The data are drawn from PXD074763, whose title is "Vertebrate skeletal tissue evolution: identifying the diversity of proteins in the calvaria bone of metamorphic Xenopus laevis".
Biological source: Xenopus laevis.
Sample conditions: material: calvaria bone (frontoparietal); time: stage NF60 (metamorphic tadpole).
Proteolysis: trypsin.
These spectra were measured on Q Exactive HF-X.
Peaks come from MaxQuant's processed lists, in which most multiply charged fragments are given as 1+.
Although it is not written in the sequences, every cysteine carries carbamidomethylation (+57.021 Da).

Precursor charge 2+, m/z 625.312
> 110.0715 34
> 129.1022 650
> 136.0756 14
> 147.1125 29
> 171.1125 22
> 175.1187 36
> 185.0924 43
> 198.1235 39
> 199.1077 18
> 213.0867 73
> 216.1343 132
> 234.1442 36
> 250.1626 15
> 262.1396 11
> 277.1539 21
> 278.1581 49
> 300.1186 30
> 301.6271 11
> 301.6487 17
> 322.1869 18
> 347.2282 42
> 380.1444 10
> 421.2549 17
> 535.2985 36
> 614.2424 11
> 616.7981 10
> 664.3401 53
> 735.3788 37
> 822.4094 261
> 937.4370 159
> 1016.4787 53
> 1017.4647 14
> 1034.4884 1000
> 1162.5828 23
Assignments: 175.1187 (y1); 185.0924 (internal PD-28); 198.1235 (b2-18); 199.1077 (b2-17); 213.0867 (internal PD); 216.1343 (b2); 300.1186 (internal PDS); 322.1869 (y2); 421.2549 (y3); 535.2985 (y4); 614.2424 (internal PDSAEN); 616.7981 (precursor-17^2); 664.3401 (y5); 735.3788 (y6); 822.4094 (y7); 937.4370 (y8); 1016.4787 (y9-18); 1017.4647 (y9-17); 1034.4884 (y9); 1162.5828 (y10)
Sequences that fit: {"SKPDSAENVFR": "99%"}
Mods: none
Theoretical neutral mass: 1248.6099 Da
Cleavages seen: 10 of 10
Neutral mass: 1248.609 Da
Residues whose order the peaks leave open: none